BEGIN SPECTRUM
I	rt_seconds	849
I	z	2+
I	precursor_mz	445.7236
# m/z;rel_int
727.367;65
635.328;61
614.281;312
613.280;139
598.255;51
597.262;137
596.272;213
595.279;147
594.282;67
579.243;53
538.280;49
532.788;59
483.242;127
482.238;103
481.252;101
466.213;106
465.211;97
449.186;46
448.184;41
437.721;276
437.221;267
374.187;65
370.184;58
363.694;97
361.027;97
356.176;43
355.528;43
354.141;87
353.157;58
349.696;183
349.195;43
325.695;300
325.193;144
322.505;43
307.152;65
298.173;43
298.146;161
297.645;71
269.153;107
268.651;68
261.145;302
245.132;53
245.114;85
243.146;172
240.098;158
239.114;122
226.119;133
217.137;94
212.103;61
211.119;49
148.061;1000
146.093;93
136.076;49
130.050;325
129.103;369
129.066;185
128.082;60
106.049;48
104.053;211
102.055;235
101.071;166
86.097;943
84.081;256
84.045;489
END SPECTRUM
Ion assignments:
  84.05 immonium E-H2O
  84.08 immonium K-NH3
  86.10 immonium L/I
  101.07 a1
  102.06 immonium E
  104.05 immonium M
  130.05 y1-H2O
  148.06 y1
  239.11 b2-H2O
  240.10 b2-NH3
  261.15 y2
  353.16 b3-H2O
  354.14 b3-NH3
  374.19 internal-NKM
  481.25 b4-H2O
  482.24 b4-NH3
  613.28 b5-NH3
Leading candidate: QQNKMLE
Match probability: 0.70
Lower-ranked matches: anything else (confidence 0.30)

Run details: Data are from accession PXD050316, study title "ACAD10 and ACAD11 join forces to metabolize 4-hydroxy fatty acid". The sample was taken from Homo sapiens. Recorded for this sample: material: cell lysate affinity pull-down; extract: anti-HA pull-down. Cleavage enzyme: Glu-C. Acquired on Orbitrap Fusion Lumos with HCD.